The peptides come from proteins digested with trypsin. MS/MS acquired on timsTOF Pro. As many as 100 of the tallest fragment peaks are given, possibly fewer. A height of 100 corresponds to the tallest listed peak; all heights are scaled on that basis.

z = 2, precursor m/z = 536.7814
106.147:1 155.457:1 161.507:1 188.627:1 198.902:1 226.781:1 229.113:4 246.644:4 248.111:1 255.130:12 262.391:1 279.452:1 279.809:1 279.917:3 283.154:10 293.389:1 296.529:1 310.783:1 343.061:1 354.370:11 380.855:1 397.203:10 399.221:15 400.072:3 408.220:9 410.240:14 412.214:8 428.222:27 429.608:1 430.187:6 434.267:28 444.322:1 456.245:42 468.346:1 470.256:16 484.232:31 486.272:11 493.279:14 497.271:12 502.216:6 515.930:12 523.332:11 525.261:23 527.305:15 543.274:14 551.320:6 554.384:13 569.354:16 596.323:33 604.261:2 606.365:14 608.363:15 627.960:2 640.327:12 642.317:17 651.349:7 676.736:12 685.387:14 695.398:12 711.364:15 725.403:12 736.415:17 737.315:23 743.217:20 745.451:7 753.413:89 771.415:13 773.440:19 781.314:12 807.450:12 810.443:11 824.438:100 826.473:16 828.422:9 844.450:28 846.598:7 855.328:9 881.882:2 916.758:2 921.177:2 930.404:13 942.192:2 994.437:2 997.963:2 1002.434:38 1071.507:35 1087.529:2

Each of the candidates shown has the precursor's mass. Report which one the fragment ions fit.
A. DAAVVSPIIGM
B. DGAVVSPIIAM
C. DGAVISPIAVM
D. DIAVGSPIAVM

D.

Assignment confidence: 98%
Labelled peaks: b9 (824.438), b8 (753.413), b5 (456.245), y9 (844.450), b6-H2O (525.261), b4 (399.221), b6 (543.274), b7 (640.327), b2 (229.113)